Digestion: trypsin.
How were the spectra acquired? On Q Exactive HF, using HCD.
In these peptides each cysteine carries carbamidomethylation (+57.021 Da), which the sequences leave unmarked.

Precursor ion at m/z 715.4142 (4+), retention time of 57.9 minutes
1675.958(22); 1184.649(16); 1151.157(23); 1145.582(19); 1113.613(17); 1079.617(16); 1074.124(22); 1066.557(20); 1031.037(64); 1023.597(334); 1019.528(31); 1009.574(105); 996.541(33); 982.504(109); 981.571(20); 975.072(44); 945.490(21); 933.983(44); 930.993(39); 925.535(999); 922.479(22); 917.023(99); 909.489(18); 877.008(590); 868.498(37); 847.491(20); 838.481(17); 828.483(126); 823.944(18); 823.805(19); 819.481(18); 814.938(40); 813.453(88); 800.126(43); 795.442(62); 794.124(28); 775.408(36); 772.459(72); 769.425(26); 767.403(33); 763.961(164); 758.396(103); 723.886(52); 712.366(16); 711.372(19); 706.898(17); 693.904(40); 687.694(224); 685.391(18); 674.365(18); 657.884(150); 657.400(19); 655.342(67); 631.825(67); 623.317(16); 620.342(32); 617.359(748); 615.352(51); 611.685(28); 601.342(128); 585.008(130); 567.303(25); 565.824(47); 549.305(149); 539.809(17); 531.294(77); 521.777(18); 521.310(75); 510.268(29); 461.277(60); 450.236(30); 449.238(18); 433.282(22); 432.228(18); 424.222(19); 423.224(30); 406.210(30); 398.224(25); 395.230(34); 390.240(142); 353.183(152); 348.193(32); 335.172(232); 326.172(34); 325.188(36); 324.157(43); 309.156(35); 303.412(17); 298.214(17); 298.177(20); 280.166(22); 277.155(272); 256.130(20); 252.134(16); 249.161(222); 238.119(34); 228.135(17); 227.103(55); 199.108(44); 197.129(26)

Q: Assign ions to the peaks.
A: 197.13 internal PV; 199.11 internal PT; 227.10 internal PE; 238.12 internal GPT-18; 249.16 a2; 252.13 internal PGP; 256.13 internal GPT; 277.16 b2; 280.17 internal TPV-18; 298.18 internal TPV; 298.21 internal LLA; 324.16 internal PPE; 326.17 internal PEV; 353.18 internal PGPT; 390.24 b3; 395.23 internal PTPV; 423.22 internal VPPE; 433.28 a4; 449.24 y3; 450.24 internal PGPTP; 461.28 b4; 549.31 internal PGPTPV; 565.82 y9^2; 585.01 y15^3; 601.34 y10^2; 615.35 b6; 617.36 y16^3; 657.88 y11^2; 763.96 y13^2; 772.46 y6; 795.44 b8-18; 800.13 y22^3; 813.45 b8; 819.48 y14-18^2; 823.81 y23^3; 828.48 y14^2; 868.50 y15-17^2; 877.01 y15^2; 917.02 y16-17^2; 925.54 y16^2; 975.07 y17^2; 1009.57 b10; 1023.60 y18^2; 1074.12 y19^2; 1113.61 y9-17; 1151.16 y21^2; 1184.65 y10-17

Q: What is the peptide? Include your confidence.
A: YLLAPGPTPVPPEVLLAMARPIIHHR [99%]